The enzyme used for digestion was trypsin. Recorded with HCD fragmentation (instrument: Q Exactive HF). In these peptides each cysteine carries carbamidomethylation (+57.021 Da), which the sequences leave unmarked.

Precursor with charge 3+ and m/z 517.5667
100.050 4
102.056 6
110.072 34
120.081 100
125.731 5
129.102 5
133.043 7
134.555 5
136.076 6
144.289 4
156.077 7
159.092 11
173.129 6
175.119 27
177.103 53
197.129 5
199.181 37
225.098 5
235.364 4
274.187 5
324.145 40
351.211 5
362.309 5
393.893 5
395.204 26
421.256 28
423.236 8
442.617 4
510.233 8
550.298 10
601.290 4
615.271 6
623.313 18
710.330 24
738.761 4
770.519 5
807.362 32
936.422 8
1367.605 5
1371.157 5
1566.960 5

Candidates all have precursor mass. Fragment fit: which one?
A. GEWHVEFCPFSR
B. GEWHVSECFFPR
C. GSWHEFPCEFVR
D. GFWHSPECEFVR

Answer: D
How many b and y ions match? 1 for A, 1 for B, 5 for C and 7 for D.

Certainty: 99%
Assignments:
- 175.119: y1
- 274.187: y2
- 421.256: y3
- 550.298: y4
- 710.330: y5
- 936.422: y7
- 615.271: b5
- 177.103: a2
- 225.098: int. HS
- 324.145: int. WH
- 102.056: imm(E)
- 110.072: imm(H)
- 120.081: imm(F)
- 133.043: imm(C(cam))
- 159.092: imm(W)